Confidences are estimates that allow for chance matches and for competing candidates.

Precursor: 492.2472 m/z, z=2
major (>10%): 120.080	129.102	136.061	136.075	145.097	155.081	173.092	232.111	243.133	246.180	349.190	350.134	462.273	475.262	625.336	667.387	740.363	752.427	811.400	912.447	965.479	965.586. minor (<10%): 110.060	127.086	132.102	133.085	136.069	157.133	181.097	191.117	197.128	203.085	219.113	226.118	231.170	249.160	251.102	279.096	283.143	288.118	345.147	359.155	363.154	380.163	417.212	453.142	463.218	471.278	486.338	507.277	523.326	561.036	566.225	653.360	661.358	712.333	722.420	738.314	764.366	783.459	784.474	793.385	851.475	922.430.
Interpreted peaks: 136.075 imm. Y; 145.097 a2; 155.081 b2-18; 173.092 b2; 226.118 b3-18; 232.111 CK internal; 246.180 y2; 251.102 DY-28 internal; 279.096 DY internal; 288.118 TAD internal; 349.190 y3; 350.134 ADY internal; 359.155 b4; 380.163 YIC internal; 462.273 y4; 463.218 ADYI internal; 625.336 y5; 738.314 b7; 740.363 y6; 793.385 y7-18; 811.400 y7; 912.447 y8
Potential peptides:
* ATADYICKV (very high, 99%)
Formula: C43H70N10O14S
Monoisotopic mass: 982.4794 Da
Precursor error: +0.5 ppm
Backbone bonds with an ion: 7 of 8
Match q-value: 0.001

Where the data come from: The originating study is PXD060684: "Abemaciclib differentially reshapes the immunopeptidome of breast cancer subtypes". Sampled organism(s): Homo sapiens. Recorded for this sample: strain: CAMA-1; material: cell line; health: breast adenocarcinoma (HR+); treatment: abemaciclib. The peptides went into the measurement without being digested by a protease. Acquisition was done on LTQ FT.